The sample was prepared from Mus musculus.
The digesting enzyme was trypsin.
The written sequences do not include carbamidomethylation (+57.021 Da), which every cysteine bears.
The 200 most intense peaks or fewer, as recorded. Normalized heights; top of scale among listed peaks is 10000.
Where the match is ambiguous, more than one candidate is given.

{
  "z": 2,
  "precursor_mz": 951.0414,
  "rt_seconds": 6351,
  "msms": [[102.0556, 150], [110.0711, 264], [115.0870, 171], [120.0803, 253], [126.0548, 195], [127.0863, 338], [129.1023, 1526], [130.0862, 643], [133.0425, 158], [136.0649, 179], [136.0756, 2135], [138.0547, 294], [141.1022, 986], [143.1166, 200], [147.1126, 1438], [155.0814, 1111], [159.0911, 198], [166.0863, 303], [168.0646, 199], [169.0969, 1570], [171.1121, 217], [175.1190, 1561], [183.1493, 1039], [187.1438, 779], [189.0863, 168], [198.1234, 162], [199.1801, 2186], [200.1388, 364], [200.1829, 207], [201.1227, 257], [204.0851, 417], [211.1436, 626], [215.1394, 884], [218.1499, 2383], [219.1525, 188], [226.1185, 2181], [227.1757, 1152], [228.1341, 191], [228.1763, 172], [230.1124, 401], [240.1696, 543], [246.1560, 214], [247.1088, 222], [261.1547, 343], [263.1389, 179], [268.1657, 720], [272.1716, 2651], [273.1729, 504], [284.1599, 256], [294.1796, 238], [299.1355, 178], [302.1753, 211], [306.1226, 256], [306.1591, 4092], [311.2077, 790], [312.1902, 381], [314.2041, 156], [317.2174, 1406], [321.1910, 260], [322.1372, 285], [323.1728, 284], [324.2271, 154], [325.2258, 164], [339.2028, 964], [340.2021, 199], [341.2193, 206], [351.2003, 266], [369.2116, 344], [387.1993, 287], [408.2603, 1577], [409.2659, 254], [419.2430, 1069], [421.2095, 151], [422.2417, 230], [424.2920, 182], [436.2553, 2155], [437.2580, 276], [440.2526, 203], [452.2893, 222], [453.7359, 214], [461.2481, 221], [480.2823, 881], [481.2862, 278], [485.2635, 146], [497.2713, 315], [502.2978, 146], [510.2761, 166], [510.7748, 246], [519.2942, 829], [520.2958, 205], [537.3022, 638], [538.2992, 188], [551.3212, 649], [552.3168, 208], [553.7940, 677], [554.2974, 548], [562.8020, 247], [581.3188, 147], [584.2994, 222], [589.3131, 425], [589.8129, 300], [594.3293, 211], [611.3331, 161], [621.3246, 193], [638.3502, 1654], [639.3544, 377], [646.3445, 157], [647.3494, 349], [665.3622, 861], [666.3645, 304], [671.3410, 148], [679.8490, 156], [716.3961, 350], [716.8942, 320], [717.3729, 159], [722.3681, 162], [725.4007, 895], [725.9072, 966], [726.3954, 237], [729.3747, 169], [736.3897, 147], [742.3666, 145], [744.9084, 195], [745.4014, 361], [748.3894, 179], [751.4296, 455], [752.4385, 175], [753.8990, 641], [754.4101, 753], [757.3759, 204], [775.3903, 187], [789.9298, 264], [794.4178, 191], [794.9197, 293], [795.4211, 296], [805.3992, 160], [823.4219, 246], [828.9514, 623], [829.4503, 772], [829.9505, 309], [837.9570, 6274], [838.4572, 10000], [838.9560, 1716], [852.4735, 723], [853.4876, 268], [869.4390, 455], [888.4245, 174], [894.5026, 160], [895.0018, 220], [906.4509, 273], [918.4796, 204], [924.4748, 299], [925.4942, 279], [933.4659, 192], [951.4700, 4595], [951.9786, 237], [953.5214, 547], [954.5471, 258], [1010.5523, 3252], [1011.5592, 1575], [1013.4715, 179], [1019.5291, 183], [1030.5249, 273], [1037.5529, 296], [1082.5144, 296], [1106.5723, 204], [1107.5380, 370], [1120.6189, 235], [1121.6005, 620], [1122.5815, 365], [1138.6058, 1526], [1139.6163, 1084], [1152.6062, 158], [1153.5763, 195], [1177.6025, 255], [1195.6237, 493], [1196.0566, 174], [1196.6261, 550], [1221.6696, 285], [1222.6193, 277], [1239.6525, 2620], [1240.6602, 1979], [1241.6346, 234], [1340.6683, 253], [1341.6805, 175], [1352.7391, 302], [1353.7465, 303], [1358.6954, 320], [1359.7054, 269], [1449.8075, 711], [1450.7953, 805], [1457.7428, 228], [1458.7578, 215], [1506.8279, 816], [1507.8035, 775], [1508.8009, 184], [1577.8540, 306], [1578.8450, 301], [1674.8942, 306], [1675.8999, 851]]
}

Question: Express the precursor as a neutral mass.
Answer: 1900.068 Da, calculated as (m/z − 1.00728) × 2.

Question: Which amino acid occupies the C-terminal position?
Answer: Lysine, symbol K.

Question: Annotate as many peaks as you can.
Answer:
127.0863  internal GP-CO
129.1023  y1-H2O
130.0862  y1-NH3
136.0756  immonium Y
141.1022  internal PA-CO
143.1166  internal VA-CO
147.1126  y1
155.0814  internal GP
169.0969  internal PA
171.1121  internal VA
183.1493  internal IP-CO
187.1438  internal IT-CO
199.1801  a2
200.1388  y2-H2O
200.1829  a2 M+1
201.1227  y2-NH3
211.1436  internal IP
215.1394  internal IT
218.1499  y2
219.1525  y2 M+1
226.1185  internal PAG
227.1757  b2
228.1763  b2 M+1
230.1124  internal TQ
263.1389  internal YV
268.1657  internal GPI
294.1796  internal PIT-H2O
312.1902  internal PIT
317.2174  y3
322.1372  internal SAY
323.1728  internal PAGP
324.2271  b3
339.2028  internal IPAG
369.2116  internal GPIT
421.2095  internal SAYV
424.2920  a5
436.2553  internal PAGPI
437.2580  internal PAGPI M+1
440.2526  internal PITQ
452.2893  b5
480.2823  y4
481.2862  y4 M+1
497.2713  y10-NH3++
537.3022  internal PAGPIT
551.3212  y5
611.3331  y12-H2O++
621.3246  y6-NH3
638.3502  y6
639.3544  y6 M+1
716.3961  y14-H2O++
716.8942  y14-H2O++ M+1
725.4007  y14++
725.9072  y14++ M+1
744.9084  y15-H2O++
745.4014  y15-NH3++
751.4296  y7
752.4385  y7 M+1
828.9514  y17-H2O++
829.4503  y17-NH3++
829.9505  y17-NH3++ M+1
837.9570  y17++
838.4572  y17++ M+1
838.9560  y17++ M+2
852.4735  y8
894.5026  y18++
895.0018  y18++ M+1
953.5214  y9
1010.5523  y10
1011.5592  y10 M+1
1138.6058  y11
1139.6163  y11 M+1
1222.6193  y12-NH3
1239.6525  y12
1240.6602  y12 M+1
1352.7391  y13
1353.7465  y13 M+1
1449.8075  y14
1506.8279  y15
1577.8540  y16
1578.8450  y16 M+1
1674.8942  y17

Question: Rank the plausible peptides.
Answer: {"LIPAGPITQGTTISAYVAK": "99%"}

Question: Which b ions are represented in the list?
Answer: b2, b3 and b5.